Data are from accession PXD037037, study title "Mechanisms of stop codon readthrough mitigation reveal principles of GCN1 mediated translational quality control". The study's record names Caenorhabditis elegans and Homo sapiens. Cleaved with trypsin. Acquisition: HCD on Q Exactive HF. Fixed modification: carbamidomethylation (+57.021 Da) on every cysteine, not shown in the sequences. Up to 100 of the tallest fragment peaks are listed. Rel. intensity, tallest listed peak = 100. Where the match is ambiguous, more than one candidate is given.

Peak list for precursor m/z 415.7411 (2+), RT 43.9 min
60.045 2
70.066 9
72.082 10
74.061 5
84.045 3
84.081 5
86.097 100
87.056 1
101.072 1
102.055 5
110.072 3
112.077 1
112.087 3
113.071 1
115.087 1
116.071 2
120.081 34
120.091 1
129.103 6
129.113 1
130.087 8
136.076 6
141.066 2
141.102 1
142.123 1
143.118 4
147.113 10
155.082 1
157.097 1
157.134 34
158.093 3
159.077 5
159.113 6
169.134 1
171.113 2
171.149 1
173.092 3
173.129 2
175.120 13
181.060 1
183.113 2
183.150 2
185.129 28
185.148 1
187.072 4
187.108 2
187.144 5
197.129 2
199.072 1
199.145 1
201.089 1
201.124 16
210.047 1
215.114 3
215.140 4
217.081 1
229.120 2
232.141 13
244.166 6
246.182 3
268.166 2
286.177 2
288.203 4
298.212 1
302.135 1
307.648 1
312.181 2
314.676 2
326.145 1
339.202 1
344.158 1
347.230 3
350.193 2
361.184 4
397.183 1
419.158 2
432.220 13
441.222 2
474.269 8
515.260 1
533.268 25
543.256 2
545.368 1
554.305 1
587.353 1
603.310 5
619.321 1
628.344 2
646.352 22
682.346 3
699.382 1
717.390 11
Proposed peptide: LALTAEGR (prob. 99%)
Modifications: none
Chemical formula: C35H63N11O12
Calculated monoisotopic mass: 829.4658 Da
Mass error: +2.3 ppm
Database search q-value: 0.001
Species: Caenorhabditis elegans
Fragment ions: {"y1": 175.120, "y2": 232.141, "y3": 361.184, "y4": 432.220, "y5": 533.268, "y6": 646.352, "y7": 717.390, "b2": 185.129, "b3": 298.212, "y1-NH3": 158.093, "y2-NH3": 215.114, "y3-NH3": 344.158, "y5-H2O": 515.260, "y6-H2O": 628.344, "y6-H2O^2": 314.676, "y7-H2O": 699.382, "y7-H2O^2": 350.193, "a2": 157.134, "internal-TA-H2O": 155.082, "internal-EG-CO": 159.077, "internal-TA": 173.092, "internal-EG": 187.072, "internal-LT-CO": 187.144, "internal-LT-H2O": 197.129, "internal-AE": 201.089, "internal-LT": 215.140, "internal-ALT-H2O": 268.166, "internal-ALT": 286.177, "internal-TAE": 302.135, "immonium T": 74.061, "immonium E-H2O": 84.045, "immonium L/I": 86.097, "immonium E": 102.055, "immonium R-NH3": 112.087, "immonium R": 129.113}